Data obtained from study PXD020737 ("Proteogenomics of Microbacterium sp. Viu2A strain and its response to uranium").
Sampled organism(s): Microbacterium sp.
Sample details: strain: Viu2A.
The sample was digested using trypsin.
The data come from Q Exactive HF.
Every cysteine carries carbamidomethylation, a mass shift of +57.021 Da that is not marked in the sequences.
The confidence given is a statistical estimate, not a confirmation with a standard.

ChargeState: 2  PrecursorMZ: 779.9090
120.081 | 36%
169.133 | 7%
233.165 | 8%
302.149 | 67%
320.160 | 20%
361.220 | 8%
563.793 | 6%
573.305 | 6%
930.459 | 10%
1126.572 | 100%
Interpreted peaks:
y3	361.220
y5	573.305
y8	930.459
y10	1126.572
y10^2+	563.793
b3	320.160
b3-H2O	302.149
immonium F	120.081
Call: ATFIPVDELPDSVR
Confidence: 90%
Calculated mass: 1557.8039 Da
Intensity explained: 94%
Bonds covered: 5 of 13
From protein: dUTP diphosphatase (dut, A0ACD4BAU4)
Observed mass: 1557.803 Da